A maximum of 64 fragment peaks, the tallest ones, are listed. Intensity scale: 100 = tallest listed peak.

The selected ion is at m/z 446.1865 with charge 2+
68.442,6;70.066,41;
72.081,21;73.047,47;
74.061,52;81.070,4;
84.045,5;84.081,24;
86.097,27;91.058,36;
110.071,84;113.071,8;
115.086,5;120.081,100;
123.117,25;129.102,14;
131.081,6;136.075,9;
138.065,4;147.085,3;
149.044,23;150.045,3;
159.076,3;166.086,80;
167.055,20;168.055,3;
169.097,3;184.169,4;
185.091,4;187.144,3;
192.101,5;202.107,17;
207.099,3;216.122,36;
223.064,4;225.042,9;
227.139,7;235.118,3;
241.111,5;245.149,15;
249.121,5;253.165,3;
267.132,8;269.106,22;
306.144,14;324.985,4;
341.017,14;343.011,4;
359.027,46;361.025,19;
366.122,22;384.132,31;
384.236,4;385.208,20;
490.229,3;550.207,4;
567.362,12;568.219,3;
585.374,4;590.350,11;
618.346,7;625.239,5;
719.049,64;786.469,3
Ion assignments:
166.09,y1 +F
267.13,y2 +T
269.11,b2 +HM
384.13,b3 +D
568.22,b5 +PS
625.24,b6 +G
249.12,y2-H2O
306.14,y3-H2O
490.23,y5-H2O
366.12,b3-H2O
550.21,b5-H2O
241.11,a2
70.07,immonium P
74.06,immonium T
110.07,immonium H
120.08,immonium F
Candidates:
1) HMDPSGTF: confident, 99%
Mods: none | Calculated monoisotopic mass: 890.3593 Da | Mass error: -0.9 ppm | Matched intensity: 43% | Bonds covered: 5 of 7 | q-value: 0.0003 | Order not fixed by the main ion series: H1-M2, P4-S5

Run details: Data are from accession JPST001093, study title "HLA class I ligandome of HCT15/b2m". Derived from Homo sapiens. The peptides went into the measurement without being digested by a protease. Note that the instrument was Q Exactive.